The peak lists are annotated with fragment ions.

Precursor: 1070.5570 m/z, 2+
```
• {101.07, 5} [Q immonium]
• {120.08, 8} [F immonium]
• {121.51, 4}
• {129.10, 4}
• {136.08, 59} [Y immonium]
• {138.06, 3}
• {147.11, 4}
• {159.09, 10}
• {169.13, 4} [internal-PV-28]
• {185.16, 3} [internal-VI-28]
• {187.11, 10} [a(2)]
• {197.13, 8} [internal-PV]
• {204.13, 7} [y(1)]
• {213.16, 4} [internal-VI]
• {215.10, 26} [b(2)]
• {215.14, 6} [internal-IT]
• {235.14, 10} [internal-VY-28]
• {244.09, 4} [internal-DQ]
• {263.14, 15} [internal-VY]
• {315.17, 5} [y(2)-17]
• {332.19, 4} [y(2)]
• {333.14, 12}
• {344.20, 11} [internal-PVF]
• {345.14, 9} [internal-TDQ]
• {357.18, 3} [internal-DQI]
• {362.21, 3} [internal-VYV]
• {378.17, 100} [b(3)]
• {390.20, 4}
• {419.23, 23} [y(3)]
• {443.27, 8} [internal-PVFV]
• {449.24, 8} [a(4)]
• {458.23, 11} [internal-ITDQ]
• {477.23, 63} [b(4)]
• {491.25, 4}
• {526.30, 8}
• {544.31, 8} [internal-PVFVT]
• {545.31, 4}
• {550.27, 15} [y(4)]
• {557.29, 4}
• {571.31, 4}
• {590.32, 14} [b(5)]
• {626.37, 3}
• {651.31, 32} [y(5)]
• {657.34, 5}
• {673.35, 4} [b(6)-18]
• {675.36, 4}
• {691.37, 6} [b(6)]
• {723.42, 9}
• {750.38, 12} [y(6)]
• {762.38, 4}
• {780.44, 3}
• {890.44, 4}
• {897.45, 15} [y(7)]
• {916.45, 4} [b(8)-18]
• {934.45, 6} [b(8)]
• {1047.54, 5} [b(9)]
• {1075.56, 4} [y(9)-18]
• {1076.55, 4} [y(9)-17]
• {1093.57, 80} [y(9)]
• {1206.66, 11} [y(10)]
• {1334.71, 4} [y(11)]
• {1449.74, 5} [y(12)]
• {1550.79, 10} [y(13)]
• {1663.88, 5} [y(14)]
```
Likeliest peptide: DVYVITDQIPVFVTMSQK(+57.02), 70%
Observed mass: 2139.099 Da

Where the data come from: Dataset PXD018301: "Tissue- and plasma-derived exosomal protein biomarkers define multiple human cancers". Species listed for the study: Homo sapiens and Mus musculus. Exosomes from conditioned media were isolated by sequential centrifugation and 100,000 xg ultracentrifugation; proteins were reduced, alkylated, and digested with LysC/trypsin, desalted on C18, and analysed by nano-LC-MS/MS on Q Exactive instruments. Experimental condition: strain: AsPC-1 (pancreatic cancer cell line); material: exosomes from cell culture supernatant; extract: sequential ultracentrifugation, tryptic digest. Digestion protease: trypsin. Fragmentation used: HCD.